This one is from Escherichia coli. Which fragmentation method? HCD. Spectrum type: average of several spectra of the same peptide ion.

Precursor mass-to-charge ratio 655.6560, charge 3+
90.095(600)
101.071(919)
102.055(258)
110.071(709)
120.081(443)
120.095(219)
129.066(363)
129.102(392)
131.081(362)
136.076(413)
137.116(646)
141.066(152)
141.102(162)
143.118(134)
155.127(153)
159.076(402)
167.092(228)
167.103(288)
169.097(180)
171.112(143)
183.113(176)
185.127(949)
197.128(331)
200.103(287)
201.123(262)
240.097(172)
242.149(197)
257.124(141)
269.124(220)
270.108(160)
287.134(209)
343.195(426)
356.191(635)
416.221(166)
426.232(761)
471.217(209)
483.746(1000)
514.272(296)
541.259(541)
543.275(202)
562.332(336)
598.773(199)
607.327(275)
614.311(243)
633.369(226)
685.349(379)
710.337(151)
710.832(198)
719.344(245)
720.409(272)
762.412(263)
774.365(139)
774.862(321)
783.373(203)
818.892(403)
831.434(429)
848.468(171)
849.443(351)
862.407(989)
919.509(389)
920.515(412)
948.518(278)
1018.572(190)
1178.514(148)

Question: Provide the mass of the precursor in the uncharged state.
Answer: The neutral mass is 1963.946 Da, from (m/z − 1.00728) × 3.

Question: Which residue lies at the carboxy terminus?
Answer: Arginine, symbol R.

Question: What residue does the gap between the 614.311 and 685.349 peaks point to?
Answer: Gap of 71.038 observed, consistent with residue mass 71.037 for alanine (A).

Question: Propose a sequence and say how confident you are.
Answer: GAISAQQLDDDR[+10.0083]AAAESAR[+10.0083] (confidence 99%)

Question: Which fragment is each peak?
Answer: 101.071 -> a2; 102.055 -> immonium E; 129.066 -> b2; 131.081 -> internal SA-CO; 141.066 -> internal SA-H2O; 159.076 -> internal SA; 183.113 -> internal IS-H2O; 185.127 -> y1; 200.103 -> internal AQ; 201.123 -> internal IS; 242.149 -> b3; 257.124 -> internal QQ; 269.124 -> internal SAQ-H2O; 287.134 -> internal SAQ; 343.195 -> y3; 426.232 -> y8(2+); 483.746 -> y9(2+); 541.259 -> y10(2+); 543.275 -> y5; 598.773 -> y11(2+); 614.311 -> y6; 685.349 -> y7; 710.337 -> y13-H2O(2+); 710.832 -> y13-NH3(2+); 719.344 -> y13(2+); 774.365 -> y14-H2O(2+); 774.862 -> y14-NH3(2+); 783.373 -> y14(2+); 818.892 -> y15(2+); 862.407 -> y16(2+)

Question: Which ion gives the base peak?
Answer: Ion y9(2+) is the peak at m/z 483.746: the last 9 residues (DRAAAESAR), charge 2+.